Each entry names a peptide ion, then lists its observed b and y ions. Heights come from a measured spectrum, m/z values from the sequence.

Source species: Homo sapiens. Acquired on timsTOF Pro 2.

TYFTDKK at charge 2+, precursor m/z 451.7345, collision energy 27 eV
MZ 265.118 INT 39 = b2+
MZ 275.208 INT 52 = y2+
MZ 390.235 INT 82 = y3+
MZ 412.187 INT 13 = b3+
MZ 491.282 INT 11 = y4+
MZ 638.351 INT 100 = y5+
MZ 801.414 INT 43 = y6+

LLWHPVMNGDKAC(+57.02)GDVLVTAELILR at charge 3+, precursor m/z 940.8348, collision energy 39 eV
MZ 550.314 INT 37 = b4+
MZ 714.451 INT 63 = y6+
MZ 746.435 INT 53 = b6+
MZ 761.868 INT 15 = b13++
MZ 815.499 INT 82 = y7+
MZ 847.893 INT 100 = b15++
MZ 877.475 INT 53 = b7+
MZ 897.427 INT 35 = b16++
MZ 914.567 INT 75 = y8+
MZ 953.969 INT 84 = b17++
MZ 1027.651 INT 44 = y9+
MZ 1126.719 INT 53 = y10+
MZ 1136.095 INT 16 = y21++
MZ 1291.662 INT 38 = b11+
MZ 1297.665 INT 32 = y23++
MZ 1458.798 INT 18 = y13+

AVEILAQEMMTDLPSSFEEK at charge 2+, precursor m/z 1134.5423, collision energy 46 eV
MZ 405.198 INT 100 = y3+
MZ 413.239 INT 53 = b4+
MZ 526.324 INT 45 = b5+
MZ 552.266 INT 29 = y4+
MZ 597.361 INT 62 = b6+
MZ 639.298 INT 13 = y5+
MZ 725.419 INT 16 = b7+
MZ 823.383 INT 57 = y7+
MZ 936.467 INT 74 = y8+
MZ 985.502 INT 53 = b9+
MZ 1051.494 INT 13 = y9+
MZ 1152.542 INT 13 = y10+
MZ 1217.590 INT 45 = b11+
MZ 1283.582 INT 71 = y11+
MZ 1332.617 INT 28 = b12+
MZ 1414.623 INT 62 = y12+
MZ 1445.701 INT 14 = b13+
MZ 1543.666 INT 16 = y13+
MZ 1671.724 INT 13 = y14+